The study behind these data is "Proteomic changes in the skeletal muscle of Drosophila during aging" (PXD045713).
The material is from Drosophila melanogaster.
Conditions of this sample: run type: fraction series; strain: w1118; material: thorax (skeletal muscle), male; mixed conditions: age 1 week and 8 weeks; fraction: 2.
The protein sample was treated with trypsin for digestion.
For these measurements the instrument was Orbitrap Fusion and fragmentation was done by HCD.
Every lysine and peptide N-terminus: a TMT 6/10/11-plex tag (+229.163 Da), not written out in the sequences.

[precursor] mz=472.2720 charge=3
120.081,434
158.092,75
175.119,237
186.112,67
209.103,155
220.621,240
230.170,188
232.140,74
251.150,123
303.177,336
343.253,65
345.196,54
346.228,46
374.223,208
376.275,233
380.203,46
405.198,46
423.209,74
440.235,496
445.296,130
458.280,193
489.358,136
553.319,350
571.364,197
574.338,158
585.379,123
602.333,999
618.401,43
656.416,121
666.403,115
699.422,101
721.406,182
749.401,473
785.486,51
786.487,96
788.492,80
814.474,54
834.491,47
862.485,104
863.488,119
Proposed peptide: GSVEFLLHAGR (0.99)
Chemical formula: C61[13C]4H104N17[15N]O17
Calculated monoisotopic mass: 1413.7931 Da
Share of listed intensity explained: 74%
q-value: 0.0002
Source protein: Microsomal triacylglycerol transfer protein (Mtp, Q9VIH3)
Location: 633-643
Species: Drosophila melanogaster
Precursor neutral mass: 1413.794 Da
Stretches of unproven order: G1-S2, V3-E4
Ion assignments: 175.119 [y1 +R]; 232.140 [y2 +G]; 303.177 [y3 +A]; 440.235 [y4 +H]; 220.621 [y4++]; 553.319 [y5 +L]; 666.403 [y6 +L]; 374.223 [b2 +GS]; 602.333 [b4 +VE]; 749.401 [b5 +F]; 862.485 [b6 +L]; 158.092 [y1-NH3]; 423.209 [y4-NH3]; 346.228 [a2]; 445.296 [a3]; 574.338 [a4]; 721.406 [a5]; 834.491 [a6]; 209.103 [internal HA]; 251.150 [internal LH]; 120.081 [immonium F]; 230.170 [cleaved tag]